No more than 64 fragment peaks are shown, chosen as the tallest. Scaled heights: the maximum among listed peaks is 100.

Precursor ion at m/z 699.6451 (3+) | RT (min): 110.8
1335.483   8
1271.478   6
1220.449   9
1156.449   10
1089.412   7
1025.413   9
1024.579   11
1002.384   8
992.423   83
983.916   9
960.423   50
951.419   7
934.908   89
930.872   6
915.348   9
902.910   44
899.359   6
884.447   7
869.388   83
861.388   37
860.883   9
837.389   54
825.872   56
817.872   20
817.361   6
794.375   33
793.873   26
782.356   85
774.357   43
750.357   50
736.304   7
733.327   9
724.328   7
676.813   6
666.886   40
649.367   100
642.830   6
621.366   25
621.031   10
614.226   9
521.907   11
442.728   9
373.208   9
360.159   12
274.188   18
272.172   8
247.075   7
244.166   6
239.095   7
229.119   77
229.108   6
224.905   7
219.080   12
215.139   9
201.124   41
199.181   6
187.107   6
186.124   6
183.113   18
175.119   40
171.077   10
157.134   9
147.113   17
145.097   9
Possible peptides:
#1 IDMSSPNGC(nem)M(ox)RDPTIYR | probable, 95%
PTMs: N-ethylmaleimide on C9 and oxidation on M10 | Formula: C86H137N25O30S3 | Theoretical neutral mass: 2095.9125 Da | Explained intensity: 67% | Backbone bonds with an ion: 8 of 16 | From protein: Bifunctional glutamate/proline--tRNA ligase (GluProRS, P28668) | Protein positions: 348-364 | Organism: Drosophila melanogaster | Precursor neutral mass: 2095.913 Da | Order not fixed by the main ion series: P6-N7, G8-D12, P13-Y16
Peaks accounted for: 175.119 is y1 | 649.367 is y5 | 676.813 is y10²⁺ | 782.356 is y12²⁺ | 825.872 is y13²⁺ | 869.388 is y14²⁺ | 934.908 is y15²⁺ | 992.423 is y16²⁺ | 229.119 is b2 | 360.159 is b3 | 750.357 is y12-CH4SO²⁺ | 793.873 is y13-CH4SO²⁺ | 817.361 is y13-NH3²⁺ | 837.389 is y14-CH4SO²⁺ | 860.883 is y14-NH3²⁺ | 902.910 is y15-CH4SO²⁺ | 960.423 is y16-CH4SO²⁺ | 983.916 is y16-NH3²⁺ | 201.124 is a2 | 215.139 is internal TI | 219.080 is internal MS | 247.075 is internal DM | 794.375 is y13-CH4SO²⁺ isotope

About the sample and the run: The sample originates from Drosophila melanogaster. Recorded for this sample: strain: S2R+; material: cells; genotype: control knockdown (lacZ dsRNA). Digest: trypsin. The instrument was Q Exactive Plus, and the fragmentation method was HCD.